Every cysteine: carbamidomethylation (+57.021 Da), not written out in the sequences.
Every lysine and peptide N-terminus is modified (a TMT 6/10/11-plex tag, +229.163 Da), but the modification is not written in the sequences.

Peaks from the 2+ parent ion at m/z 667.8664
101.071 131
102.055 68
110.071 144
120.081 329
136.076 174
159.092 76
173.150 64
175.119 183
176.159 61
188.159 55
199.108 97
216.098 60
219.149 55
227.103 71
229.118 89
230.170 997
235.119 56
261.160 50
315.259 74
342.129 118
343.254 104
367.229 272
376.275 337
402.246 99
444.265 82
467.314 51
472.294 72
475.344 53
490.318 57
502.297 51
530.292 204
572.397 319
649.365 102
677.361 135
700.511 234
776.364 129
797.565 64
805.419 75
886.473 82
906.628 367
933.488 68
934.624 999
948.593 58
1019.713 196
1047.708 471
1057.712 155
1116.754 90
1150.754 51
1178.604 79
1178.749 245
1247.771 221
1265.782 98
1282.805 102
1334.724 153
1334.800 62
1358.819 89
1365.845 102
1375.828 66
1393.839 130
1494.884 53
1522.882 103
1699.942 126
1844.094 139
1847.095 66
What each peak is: 175.12 (y1) | 402.25 (y3) | 444.27 (b2) | 933.49 (b6) | 1334.72 (precursor) | 120.08 (immonium F) | 230.17 (whole tag)
Call: VDLFNDLNR
How sure: 90%
Explained intensity: 20%
Bonds covered: 3 of 8
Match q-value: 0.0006
Source protein: C2 domain-containing protein 5 (C2CD5, Q86YS7)
Order not fixed by the main ion series: V1-D2, L3-D6, L7-N8

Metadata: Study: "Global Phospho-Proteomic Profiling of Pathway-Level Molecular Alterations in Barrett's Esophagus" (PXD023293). Sample from Homo sapiens. Biopsies lysed in 8 M urea, homogenized, reduced/alkylated, trypsin digested, TMT-11plex labelled and pooled; offline reverse-phase fractionation (discovery cohort); TiO2 phosphopeptide enrichment; Easy nLC 1200 nanoflow LC on Q Exactive HF-X, HCD; MaxQuant search. Experimental condition: material: esophageal biopsy; multiplexed: Barrett's esophagus, paired adjacent normal and non-Barrett's control biopsies. For digestion, trypsin was used. MS/MS acquired on Q Exactive HF-X. Multiply charged fragments may be listed at their singly charged m/z, since the data were charge-deconvoluted.